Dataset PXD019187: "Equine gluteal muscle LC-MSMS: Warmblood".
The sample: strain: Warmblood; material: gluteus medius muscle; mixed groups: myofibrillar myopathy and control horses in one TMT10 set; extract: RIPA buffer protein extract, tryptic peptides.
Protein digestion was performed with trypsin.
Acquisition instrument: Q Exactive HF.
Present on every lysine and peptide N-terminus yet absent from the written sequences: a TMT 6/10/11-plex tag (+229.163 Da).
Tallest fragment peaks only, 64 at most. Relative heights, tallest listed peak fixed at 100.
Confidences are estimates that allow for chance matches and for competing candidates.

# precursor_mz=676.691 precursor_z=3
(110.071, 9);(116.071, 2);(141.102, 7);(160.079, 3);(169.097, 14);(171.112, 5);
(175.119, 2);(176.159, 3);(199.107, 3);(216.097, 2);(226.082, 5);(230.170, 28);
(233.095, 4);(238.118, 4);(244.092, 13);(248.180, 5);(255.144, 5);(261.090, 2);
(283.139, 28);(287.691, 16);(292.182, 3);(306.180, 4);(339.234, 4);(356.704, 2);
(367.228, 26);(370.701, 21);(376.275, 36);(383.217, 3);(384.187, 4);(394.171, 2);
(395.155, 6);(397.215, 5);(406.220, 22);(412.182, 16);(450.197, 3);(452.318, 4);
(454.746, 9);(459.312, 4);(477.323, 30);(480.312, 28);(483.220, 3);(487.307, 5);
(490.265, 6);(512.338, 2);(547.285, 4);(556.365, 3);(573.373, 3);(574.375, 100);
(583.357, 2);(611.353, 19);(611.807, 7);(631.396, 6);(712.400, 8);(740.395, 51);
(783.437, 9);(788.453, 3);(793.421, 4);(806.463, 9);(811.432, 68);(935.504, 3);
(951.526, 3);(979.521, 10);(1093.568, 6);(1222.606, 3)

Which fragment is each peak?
{"376.275": "y1", "477.323": "y2", "574.375": "y3", "287.691": "y3^2", "806.463": "y5", "935.504": "y6", "367.228": "b1", "480.312": "b2", "611.353": "b3", "306.180": "b3^2", "740.395": "b4", "370.701": "b4^2", "811.432": "b5", "406.220": "b5^2", "454.746": "b6^2", "979.521": "b7", "490.265": "b7^2", "1093.568": "b8", "547.285": "b8^2", "1222.606": "b9", "611.807": "b9^2", "459.312": "y2-H2O", "556.365": "y3-H2O", "788.453": "y5-H2O", "793.421": "b5-H2O", "397.215": "b5-H2O^2", "339.234": "a1", "452.318": "a2", "583.357": "a3", "712.400": "a4", "783.437": "a5", "951.526": "a7", "141.102": "internal-AP-CO", "169.097": "internal-AP", "171.112": "internal-TP-CO", "199.107": "internal-TP", "216.097": "internal-NE-CO", "226.082": "internal-NE-H2O", "233.095": "internal-MT", "244.092": "internal-NE", "261.090": "internal-ME", "283.139": "internal-PAN", "412.182": "internal-PANE", "110.071": "H immonium", "230.170": "whole tag"}

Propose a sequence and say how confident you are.
HLMEAPANEMTPTK - 0.99

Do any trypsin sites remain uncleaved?
There are none.